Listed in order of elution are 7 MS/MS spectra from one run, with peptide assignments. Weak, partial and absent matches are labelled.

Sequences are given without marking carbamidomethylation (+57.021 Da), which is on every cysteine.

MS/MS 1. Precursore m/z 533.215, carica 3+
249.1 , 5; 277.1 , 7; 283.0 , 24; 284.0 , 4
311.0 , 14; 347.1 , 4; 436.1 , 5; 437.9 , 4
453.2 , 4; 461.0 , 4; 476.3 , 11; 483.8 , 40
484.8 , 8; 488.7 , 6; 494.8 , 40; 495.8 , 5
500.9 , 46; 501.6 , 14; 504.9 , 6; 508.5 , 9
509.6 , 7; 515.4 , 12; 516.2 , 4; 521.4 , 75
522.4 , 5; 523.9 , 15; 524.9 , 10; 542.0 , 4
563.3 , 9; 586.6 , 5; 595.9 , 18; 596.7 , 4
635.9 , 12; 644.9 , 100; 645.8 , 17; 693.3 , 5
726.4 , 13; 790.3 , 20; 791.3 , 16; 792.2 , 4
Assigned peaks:
  726.4 b12²⁺
  347.1 y3-H3PO4
  453.2 y8-H3PO4²⁺
  249.1 b5-H3PO4²⁺
  500.9 p-H3PO4³⁺
ID: SRS[Phospho]PSTESQLMS[Phospho]K - very weak; or SRS[Phospho]PSTES[Phospho]QLMSK - very weak; or S[Phospho]RSPSTESQLMS[Phospho]K - very weak; or SRSPS[Phospho]TESQLMS[Phospho]K - very weak
These differ only in where the modification sits.

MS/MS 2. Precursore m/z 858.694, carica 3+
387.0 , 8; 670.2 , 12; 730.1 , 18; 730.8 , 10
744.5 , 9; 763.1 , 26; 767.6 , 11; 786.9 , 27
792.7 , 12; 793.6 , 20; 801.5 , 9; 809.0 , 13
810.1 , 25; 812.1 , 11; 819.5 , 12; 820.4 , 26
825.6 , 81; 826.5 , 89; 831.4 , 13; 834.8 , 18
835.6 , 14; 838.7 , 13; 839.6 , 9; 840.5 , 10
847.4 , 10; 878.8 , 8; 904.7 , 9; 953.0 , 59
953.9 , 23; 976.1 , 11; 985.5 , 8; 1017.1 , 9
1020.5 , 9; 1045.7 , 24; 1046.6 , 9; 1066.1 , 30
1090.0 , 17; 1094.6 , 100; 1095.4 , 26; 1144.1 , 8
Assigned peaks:
  792.7 y14²⁺
  904.7 y16²⁺
  953.0 y17²⁺
  1066.1 y19²⁺
  1094.6 y20²⁺
  730.1 y20³⁺
  1144.1 y21²⁺
  763.1 y21³⁺
  786.9 y22³⁺
  387.0 b4
  670.2 b7
  831.4 b16²⁺
  1045.7 y20-H3PO4²⁺
  826.5 p-H3PO4³⁺
ID: SEAVGPEPGS[Phospho]SGEETS[Phospho]DAVVPEKR - very weak; or SEAVGPEPGSS[Phospho]GEETS[Phospho]DAVVPEKR - very weak; or SEAVGPEPGS[Phospho]S[Phospho]GEETSDAVVPEKR - very weak; or SEAVGPEPGS[Phospho]SGEET[Phospho]SDAVVPEKR - very weak
These differ only in where the modification sits.

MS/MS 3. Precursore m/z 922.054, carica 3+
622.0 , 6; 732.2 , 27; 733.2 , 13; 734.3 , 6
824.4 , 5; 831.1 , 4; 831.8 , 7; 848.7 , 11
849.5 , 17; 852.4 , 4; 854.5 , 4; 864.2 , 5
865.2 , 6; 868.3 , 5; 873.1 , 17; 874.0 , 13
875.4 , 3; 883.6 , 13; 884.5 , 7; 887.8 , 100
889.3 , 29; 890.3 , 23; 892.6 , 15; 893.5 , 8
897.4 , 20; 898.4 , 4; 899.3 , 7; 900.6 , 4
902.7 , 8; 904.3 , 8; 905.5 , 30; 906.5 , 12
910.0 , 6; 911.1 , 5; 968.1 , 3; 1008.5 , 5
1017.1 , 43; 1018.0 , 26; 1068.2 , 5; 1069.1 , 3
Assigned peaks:
  732.2 y6
  848.7 y16²⁺
  892.6 y17²⁺
  1017.1 b20²⁺
  854.5 b18-H3PO4²⁺
  968.1 b20-H3PO4²⁺
  883.6 y17-H2O²⁺ or b9-H3PO4
  733.2 y6 13C
ID: DGEQS[Phospho]PSEASPSAQAGPENIPEPM[Oxidation]SR - weak; or DGEQSPSEAS[Phospho]PSAQAGPENIPEPM[Oxidation]SR - very weak; or DGEQSPS[Phospho]EASPSAQAGPENIPEPM[Oxidation]SR - very weak
These differ only in where the modification sits.

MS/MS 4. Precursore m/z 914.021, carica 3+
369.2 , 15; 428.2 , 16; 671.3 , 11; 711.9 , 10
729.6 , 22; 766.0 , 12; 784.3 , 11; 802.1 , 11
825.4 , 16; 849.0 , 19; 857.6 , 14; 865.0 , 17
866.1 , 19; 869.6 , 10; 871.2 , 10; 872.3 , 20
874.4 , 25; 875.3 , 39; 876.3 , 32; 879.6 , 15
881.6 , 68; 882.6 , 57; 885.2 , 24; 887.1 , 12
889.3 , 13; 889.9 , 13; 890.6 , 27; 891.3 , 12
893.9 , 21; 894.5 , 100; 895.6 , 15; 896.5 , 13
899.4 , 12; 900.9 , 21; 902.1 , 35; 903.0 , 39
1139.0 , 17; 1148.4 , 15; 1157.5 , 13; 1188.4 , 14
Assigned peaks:
  428.2 y4
  671.3 y6
  784.3 y7
  899.4 y8
  766.0 y13²⁺
  871.2 y22³⁺
  857.6 b14²⁺
  825.4 b7-H3PO4
  872.3 b15-H3PO4²⁺
  881.6 p-H3PO4³⁺
ID: EKS[Phospho]S[Phospho]DDTTDAQMDEQDLNEPLAK - very weak; or EKSS[Phospho]DDT[Phospho]TDAQMDEQDLNEPLAK - very weak; or EKS[Phospho]SDDT[Phospho]TDAQMDEQDLNEPLAK - very weak; or EKSS[Phospho]DDTT[Phospho]DAQMDEQDLNEPLAK - very weak
These differ only in where the modification sits.

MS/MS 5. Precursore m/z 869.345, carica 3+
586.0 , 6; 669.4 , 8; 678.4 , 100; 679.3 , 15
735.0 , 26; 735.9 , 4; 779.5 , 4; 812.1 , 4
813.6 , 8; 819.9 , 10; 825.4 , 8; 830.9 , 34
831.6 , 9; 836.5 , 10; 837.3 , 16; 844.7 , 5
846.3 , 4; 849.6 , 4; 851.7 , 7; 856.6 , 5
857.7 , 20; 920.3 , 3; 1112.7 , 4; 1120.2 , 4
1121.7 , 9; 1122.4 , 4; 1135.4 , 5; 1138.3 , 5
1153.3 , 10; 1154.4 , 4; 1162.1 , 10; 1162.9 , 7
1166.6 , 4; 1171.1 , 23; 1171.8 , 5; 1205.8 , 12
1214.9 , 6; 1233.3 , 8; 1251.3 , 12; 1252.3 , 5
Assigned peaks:
  920.3 y8
  678.4 y13²⁺
  735.0 y14²⁺
  813.6 y16²⁺
  857.7 y17²⁺
  1138.3 b10
  1251.3 b11
  1121.7 b21²⁺
  1171.1 b22²⁺
  1120.2 b10-H2O
  1233.3 b11-H2O
  1122.4 b22-H3PO4²⁺
  1162.1 b22-H2O²⁺
  669.4 b13-H3PO4²⁺ or y13-H2O²⁺
  1153.3 b11-H3PO4 or y11-H2O
  836.5 p-H3PO4³⁺
  1252.3 b11 13C
ID: TLS[Phospho]QS[Phospho]SESGTLPSGPPGHTMEVSC - very weak; or TLS[Phospho]QSS[Phospho]ESGTLPSGPPGHTMEVSC - very weak; or TLS[Phospho]QSSES[Phospho]GTLPSGPPGHTMEVSC - very weak; or T[Phospho]LSQS[Phospho]SESGTLPSGPPGHTMEVSC - very weak
These differ only in where the modification sits.

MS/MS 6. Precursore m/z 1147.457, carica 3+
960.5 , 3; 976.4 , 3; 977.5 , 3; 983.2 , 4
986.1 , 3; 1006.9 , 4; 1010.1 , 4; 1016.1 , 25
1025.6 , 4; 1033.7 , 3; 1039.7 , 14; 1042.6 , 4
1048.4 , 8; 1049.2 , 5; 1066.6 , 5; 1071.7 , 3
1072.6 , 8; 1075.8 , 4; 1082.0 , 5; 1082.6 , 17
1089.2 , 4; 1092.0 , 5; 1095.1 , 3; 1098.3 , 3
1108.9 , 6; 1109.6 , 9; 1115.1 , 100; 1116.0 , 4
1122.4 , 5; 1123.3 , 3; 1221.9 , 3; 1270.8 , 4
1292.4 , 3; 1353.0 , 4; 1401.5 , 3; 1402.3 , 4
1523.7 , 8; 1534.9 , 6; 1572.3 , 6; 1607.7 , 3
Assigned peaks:
  1292.4 y11
  1401.5 y23²⁺
  1572.3 y26²⁺
  1607.7 y27²⁺
  1039.7 y27-H3PO4³⁺
  977.5 b9-NH3
  1115.1 p-H3PO4³⁺
ID: LLAPEDVKQS[Phospho]PDEFCHSDFEDASQGS[Phospho]DTR - very weak; or LLAPEDVKQS[Phospho]PDEFCHSDFEDAS[Phospho]QGSDTR - very weak; or LLAPEDVKQSPDEFCHS[Phospho]DFEDASQGS[Phospho]DTR - very weak; or LLAPEDVKQS[Phospho]PDEFCHSDFEDASQGSDT[Phospho]R - very weak
These differ only in where the modification sits.

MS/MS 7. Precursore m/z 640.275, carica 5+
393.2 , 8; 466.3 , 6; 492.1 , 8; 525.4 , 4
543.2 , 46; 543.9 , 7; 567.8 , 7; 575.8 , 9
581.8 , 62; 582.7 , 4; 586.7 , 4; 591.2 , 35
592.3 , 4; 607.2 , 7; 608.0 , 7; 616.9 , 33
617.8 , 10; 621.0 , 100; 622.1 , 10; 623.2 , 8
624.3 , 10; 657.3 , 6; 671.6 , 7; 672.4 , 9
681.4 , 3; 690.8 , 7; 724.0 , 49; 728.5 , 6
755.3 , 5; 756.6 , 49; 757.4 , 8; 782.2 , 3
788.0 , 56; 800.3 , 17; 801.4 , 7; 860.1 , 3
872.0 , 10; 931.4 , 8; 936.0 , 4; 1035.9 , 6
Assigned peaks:
  872.0 y14²⁺
  581.8 y14³⁺
  756.6 y19³⁺
  800.3 b7
  931.4 b8
  728.5 b13²⁺
  724.0 y18³⁺ or y19-H3PO4³⁺
  621.0 p-H3PO4⁵⁺
  801.4 b7 13C
ID: VDIITEEMPENALPS[Phospho]DEDDKDPNDPYR - moderate; or VDIITEEMPENALPSDEDDKDPNDPY[Phospho]R - very weak
These differ only in where the modification sits.
Source protein: AP-3 complex subunit delta-1 (Ap3d1, O54774)

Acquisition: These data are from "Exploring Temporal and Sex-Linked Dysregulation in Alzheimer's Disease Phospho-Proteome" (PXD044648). The specimen is from Mus musculus. The sample: material: hippocampus; time: 9 months of age; extract: TiO2-enriched phosphopeptides. Peptides were produced with trypsin as the protease. Spectra were recorded on LTQ Orbitrap Elite using CID fragmentation. Expect fragment mass errors of up to 0.5 m/z.